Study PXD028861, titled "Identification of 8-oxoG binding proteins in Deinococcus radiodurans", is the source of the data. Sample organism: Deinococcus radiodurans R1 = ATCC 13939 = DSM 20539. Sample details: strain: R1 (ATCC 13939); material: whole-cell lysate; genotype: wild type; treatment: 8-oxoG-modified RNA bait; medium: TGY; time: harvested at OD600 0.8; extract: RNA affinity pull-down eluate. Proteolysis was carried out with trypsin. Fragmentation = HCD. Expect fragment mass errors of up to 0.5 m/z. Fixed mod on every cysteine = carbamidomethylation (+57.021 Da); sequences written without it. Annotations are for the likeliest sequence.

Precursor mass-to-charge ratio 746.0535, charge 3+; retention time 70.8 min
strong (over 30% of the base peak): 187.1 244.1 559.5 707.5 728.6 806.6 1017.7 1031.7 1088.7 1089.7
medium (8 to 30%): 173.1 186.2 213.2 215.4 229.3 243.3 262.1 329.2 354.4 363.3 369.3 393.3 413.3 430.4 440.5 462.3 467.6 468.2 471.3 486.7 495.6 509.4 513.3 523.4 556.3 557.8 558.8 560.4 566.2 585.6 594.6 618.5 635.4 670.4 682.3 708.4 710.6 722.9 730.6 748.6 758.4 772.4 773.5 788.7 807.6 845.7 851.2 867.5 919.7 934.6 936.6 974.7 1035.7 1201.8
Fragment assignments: 462.3 = y4 | 559.5 = y5 +P | 758.4 = y7 +AQ | 845.7 = y8 +S | 974.7 = y9 +E | 1031.7 = y10 +G | 1088.7 = y11 +G | 1201.8 = y12 +L | 213.2 = b2 +LV | 707.5 = b6 | 354.4 = b6(2+) | 806.6 = b7 +V | 934.6 = b8 +Q | 1035.7 = b9 +T | 788.7 = b7-18 | 1017.7 = b9-18 | 594.6 = b11-18(2+) or b5 | 560.4 = y5+i | 708.4 = b6+i | 807.6 = b7+i | 1089.7 = y11+i
Candidates, best first:
1. LVHDELVQTLGGESAQPSLDK (99%)
Elemental formula: C96H158N26O35
Calculated mass: 2235.1383 Da
Bonds covered: 12 of 20
Protein match: Signal recognition particle protein (ffh, Q9RTC9)
Species: Deinococcus radiodurans
Neutral mass: 2235.139 Da
Order not fixed by the main ion series: L1-V2, H3-L6, A15-Q16, S18-K21